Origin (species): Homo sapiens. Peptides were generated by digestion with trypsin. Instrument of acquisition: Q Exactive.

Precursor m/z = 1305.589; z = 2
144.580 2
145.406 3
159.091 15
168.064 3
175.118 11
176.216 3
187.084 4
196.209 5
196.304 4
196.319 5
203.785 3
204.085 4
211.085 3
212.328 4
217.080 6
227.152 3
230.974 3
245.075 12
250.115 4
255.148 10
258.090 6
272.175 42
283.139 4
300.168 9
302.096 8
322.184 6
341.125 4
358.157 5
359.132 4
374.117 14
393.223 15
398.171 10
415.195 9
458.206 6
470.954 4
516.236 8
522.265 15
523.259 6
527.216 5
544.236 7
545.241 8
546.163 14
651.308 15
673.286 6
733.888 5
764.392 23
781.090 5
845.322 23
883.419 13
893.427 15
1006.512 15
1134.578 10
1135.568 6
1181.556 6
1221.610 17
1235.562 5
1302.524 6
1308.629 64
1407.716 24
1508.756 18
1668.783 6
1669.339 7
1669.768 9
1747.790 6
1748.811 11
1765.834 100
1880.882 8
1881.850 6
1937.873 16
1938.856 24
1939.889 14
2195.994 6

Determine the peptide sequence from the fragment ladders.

The precursor m/z of 1305.589 at charge 2+ translates to a neutral mass of 2609.163 Da.

y-ion ladder, read starting at the C-terminus, from H2O plus a proton (19.018):
y1 175.118: +156.100 = R
y2 322.184: +147.066 = F
y3 393.223: +71.039 = A
y4 522.265: +129.042 = E
y5 651.308: +129.043 = E
y6 764.392: +113.084 = L/I
y7 893.427: +129.035 = E
y8 1006.512: +113.085 = L/I
y9 1134.578: +128.066 = Q
y10 1221.610: +87.032 = S
y11 1308.629: +87.019 = S
y12 1407.716: +99.087 = V
y13 1508.756: +101.040 = T
y14 1668.783: +160.027 = C(+57.02)
y15 1765.834: +97.051 = P
y17 1937.873: +172.039 = a mass that would fit D + G
Gap between the last y ion and the whole peptide (MH+): 672.30 = a stretch of undetermined residues

The b ladder begins at 1.007 (a proton) and is read from the N-terminus:
b2 300.168: +299.161 = a mass that would fit L/I + W
b3 415.195: +115.027 = D
b4 544.236: +129.041 = E
b5 673.286: +129.050 = E
b7 845.322: +172.036 = a mass that would fit D + G
b(n) 1302.524: +457.202 = a stretch of undetermined residues

That gives <gap 299.161>DEE<gap 172.036>PC[Carbamidomethyl]TVSSQLELEEAFR; these steps do not settle the rest. Read L as L or I.

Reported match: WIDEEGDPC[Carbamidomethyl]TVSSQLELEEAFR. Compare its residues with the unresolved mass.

299.161 Da is WI, whose residues add up to 299.163.
172.036 Da is GD, whose residues add up to 172.048.
The peptide's calculated mass is 2609.159 Da.

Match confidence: near certain, 99%
Ions assigned: 175.118 -> y1 | 322.184 -> y2 | 393.223 -> y3 | 522.265 -> y4 | 651.308 -> y5 | 764.392 -> y6 | 893.427 -> y7 | 1006.512 -> y8 | 1134.578 -> y9 | 1221.610 -> y10 | 1308.629 -> y11 | 1407.716 -> y12 | 1508.756 -> y13 | 1668.783 -> y14 | 1765.834 -> y15 | 883.419 -> y15²⁺ | 1880.882 -> y16 | 1937.873 -> y17 | 2195.994 -> y19 | 300.168 -> b2 | 415.195 -> b3 | 544.236 -> b4 | 673.286 -> b5 | 845.322 -> b7 | 1302.524 -> b11 | 1747.790 -> y15-H2O | 1748.811 -> y15-NH3 | 272.175 -> a2 | 217.080 -> int DE-CO | 245.075 -> int DE | 258.090 -> int PC[Carbamidomethyl] | 302.096 -> int EGD | 358.157 -> int IDE | 374.117 -> int DEE | 458.206 -> int PC[Carbamidomethyl]TV | 159.091 -> Imm-W